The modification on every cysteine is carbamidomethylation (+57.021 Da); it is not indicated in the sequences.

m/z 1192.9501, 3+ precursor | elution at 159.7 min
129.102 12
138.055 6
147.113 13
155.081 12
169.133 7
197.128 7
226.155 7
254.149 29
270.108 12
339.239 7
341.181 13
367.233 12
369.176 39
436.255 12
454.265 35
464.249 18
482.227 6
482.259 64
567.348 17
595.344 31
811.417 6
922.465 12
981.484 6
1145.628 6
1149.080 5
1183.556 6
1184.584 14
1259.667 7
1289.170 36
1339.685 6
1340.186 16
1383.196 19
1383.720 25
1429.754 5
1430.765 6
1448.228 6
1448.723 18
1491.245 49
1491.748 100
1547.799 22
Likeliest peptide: IDGPVISESTPIAETIMASSNESLVVNRVTGNFK at M+1 (confidence 0.60)
Measured neutral mass: 3575.828 Da (M+1 peak)
Fragment assignments: y1-H2O 129.102, y1 147.113, internal GPV 254.149, internal DGP 270.108, internal GPVI 367.233, internal DGPV 369.176, a5 454.265, b5-H2O 464.249, b5 482.259, a6 567.348, b6 595.344, b8 811.417, b10-H2O 981.484, y24++ 1289.170, y25++ 1339.685, y25++ 13C 1340.186, y26++ 1383.196, y28++ 1491.245, y28++ 13C 1491.748, y29++ 1547.799

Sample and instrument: Sample origin: Homo sapiens. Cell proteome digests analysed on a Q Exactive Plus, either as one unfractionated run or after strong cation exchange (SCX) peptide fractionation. Experimental condition: method: strong cation exchange fractionation; extract: strong cation exchange peptide fraction; fraction: SCX fraction X. Proteolytic enzyme: trypsin. How were the ions fragmented? By HCD.